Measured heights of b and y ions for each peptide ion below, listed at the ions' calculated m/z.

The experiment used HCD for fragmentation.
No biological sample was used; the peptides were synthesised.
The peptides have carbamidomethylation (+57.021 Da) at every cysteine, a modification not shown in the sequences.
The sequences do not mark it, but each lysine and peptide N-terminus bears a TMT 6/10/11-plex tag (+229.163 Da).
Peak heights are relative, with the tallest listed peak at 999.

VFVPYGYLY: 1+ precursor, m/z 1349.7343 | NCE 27
329.239 80 b1
476.307 260 b2
575.375 999 b3
672.428 20 b4
775.366 280 y6
835.492 120 b5
874.435 40 y7
892.513 100 b6
1021.503 20 y8
1055.576 220 b7
1168.660 220 b8

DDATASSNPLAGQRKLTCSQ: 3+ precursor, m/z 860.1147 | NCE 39
147.076 100 y1
234.108 90 y2
345.197 430 b1
394.139 40 y3
460.224 999 b2
531.261 320 b3
561.319 10 y7(2+)
608.271 10 y5
625.348 20 y8(2+)
632.309 390 b4
653.859 20 y9(2+)
689.377 30 y10(2+)
703.346 300 b5
790.378 170 b6
794.446 80 y12(2+)
807.408 30 b14(2+)
851.467 30 y13(2+)
877.410 150 b7
894.983 20 y14(2+)
938.499 20 y15(2+)
965.529 60 y6
974.018 30 y16(2+)
991.453 350 b8
1024.541 20 y17(2+)
1060.060 30 y18(2+)
1088.506 20 b9
1117.573 30 y19(2+)
1201.590 40 b10
1249.688 20 y8
1272.627 20 b11
1306.710 50 y9
1377.747 50 y10
1587.884 50 y12

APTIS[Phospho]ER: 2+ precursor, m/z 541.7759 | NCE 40
175.119 999 y1
301.207 859 b1
304.162 170 y2
398.260 30 b2
499.308 390 b3
612.392 100 b4

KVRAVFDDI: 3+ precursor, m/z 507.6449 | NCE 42
132.102 571 y1
247.129 250 y2
294.218 143 b1(2+)
343.752 143 b2(2+)
421.802 303 b3(2+)
457.321 125 b4(2+)
506.855 285 b5(2+)
580.389 196 b6(2+)
587.428 71 b1
637.903 999 b7(2+)
695.416 695 b8(2+)

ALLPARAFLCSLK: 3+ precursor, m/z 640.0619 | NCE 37
301.207 430 b1
368.715 70 y4(2+)
376.276 460 y1
414.291 529 b2
425.257 30 y5(2+)
426.287 260 b6(2+)
461.805 30 b7(2+)
489.360 300 y2
527.375 999 b3
535.340 70 b8(2+)
576.392 529 y3
591.882 90 b9(2+)
612.360 30 y8(2+)
671.897 50 b10(2+)
695.465 140 b5
696.405 839 y10(2+)
715.413 190 b11(2+)
736.422 879 y4
752.947 659 y11(2+)
771.955 190 b12(2+)
809.489 609 y12(2+)
849.507 430 y5
996.575 250 y6
1067.612 270 y7
1182.756 40 b9
1391.803 50 y10
1542.903 40 b12

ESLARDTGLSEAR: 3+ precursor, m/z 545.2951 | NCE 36
175.119 340 y1
246.156 999 y2
359.213 70 b1
375.199 30 y3
393.737 110 b5(2+)
446.245 120 b2
451.251 220 b6(2+)
462.231 170 y4
501.775 20 b7(2+)
502.760 10 y9(2+)
530.285 110 b8(2+)
538.278 20 y10(2+)
559.329 220 b3
575.315 70 y5
586.827 140 b9(2+)
594.820 20 y11(2+)
630.366 360 b4
632.336 230 y6
638.336 170 y12(2+)
694.865 879 b11(2+)
730.383 170 b12(2+)
733.384 220 y7
848.411 170 y8
1172.647 10 b9
1259.679 20 b10

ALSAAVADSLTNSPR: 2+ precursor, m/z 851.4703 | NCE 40
175.119 170 y1
272.172 320 y2
301.207 999 b1
359.204 140 y3
414.291 450 b2
473.247 80 y4
501.323 450 b3
530.275 10 y10(2+)
572.361 430 b4
574.294 70 y5
643.398 729 b5
687.378 60 y6
742.466 340 b6
774.410 889 y7
813.503 110 b7
889.437 70 y8
928.530 240 b8
960.474 130 y9
1015.562 120 b9
1059.543 100 y10
1128.646 20 b10
1130.580 100 y11
1201.617 90 y12
1288.649 160 y13
1401.733 90 y14
1527.822 50 b14

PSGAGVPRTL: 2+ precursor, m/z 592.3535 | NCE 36
132.102 30 y1
233.150 100 y2
327.223 20 b1
414.255 110 b2
471.276 60 b3
476.282 529 b8(2+)
486.303 210 y4
526.806 130 b9(2+)
542.314 110 b4
585.372 30 y5
599.335 559 b5
642.393 70 y6
698.403 999 b6
713.430 50 y7
770.452 130 y8
857.484 160 y9

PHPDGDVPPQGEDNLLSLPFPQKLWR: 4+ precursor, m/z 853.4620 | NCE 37
175.119 110 y1
338.684 50 b4(2+)
361.198 30 y2
367.195 40 b5(2+)
424.709 869 b6(2+)
464.282 500 b2
474.243 190 b7(2+)
522.769 160 b8(2+)
528.829 100 y6(2+)
602.364 20 y7(2+)
650.890 300 y8(2+)
676.362 120 b4
707.432 90 y9(2+)
750.948 120 y10(2+)
789.772 70 y18(3+)
807.490 130 y11(2+)
822.123 210 y19(3+)
842.892 20 b14(2+)
848.410 999 b6
864.032 50 y12(2+)
899.434 20 b15(2+)
921.054 70 y13(2+)
947.478 519 b7
978.567 50 y14(2+)
1044.531 20 b8
1056.652 110 y6
1071.599 40 y16(2+)
1135.628 20 y17(2+)
1184.155 40 y18(2+)
1232.681 20 y19(2+)
1300.773 210 y8
1500.889 30 y10